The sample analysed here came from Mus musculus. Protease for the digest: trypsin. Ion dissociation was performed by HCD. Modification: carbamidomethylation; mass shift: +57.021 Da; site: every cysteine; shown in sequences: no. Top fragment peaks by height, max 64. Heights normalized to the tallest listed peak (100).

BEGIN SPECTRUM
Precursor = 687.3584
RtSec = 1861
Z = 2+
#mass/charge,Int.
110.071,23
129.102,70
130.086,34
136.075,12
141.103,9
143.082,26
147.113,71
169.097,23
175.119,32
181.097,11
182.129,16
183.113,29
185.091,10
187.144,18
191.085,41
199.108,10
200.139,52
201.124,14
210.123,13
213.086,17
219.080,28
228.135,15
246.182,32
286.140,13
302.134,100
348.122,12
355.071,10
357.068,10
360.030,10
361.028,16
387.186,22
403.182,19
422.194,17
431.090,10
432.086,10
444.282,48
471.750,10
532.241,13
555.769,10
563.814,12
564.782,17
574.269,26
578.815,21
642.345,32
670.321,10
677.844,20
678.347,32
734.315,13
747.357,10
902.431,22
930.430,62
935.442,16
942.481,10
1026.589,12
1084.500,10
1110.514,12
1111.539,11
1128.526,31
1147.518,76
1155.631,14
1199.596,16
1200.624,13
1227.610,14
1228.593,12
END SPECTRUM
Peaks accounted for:
129.102 → y1-18
130.086 → y1-17
147.113 → y1
191.085 → a2
219.080 → b2
246.182 → y2
348.122 → b3
444.282 → y4
555.769 → b10-18(2+)
564.782 → b10(2+)
678.347 → p-18(2+)
734.315 → b6
930.430 → b8
1026.589 → y9
1110.514 → b10-18
1128.526 → b10
1155.631 → y10
1227.610 → b11
Best match: SMEETRPVPTVK, 98%
Modifications: none
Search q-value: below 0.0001
Source protein: Zinc finger ZZ-type and EF-hand domain-containing protein 1 (Zzef1, Q5SSH7)
Taxon: Mus musculus
Measured neutral mass: 1372.702 Da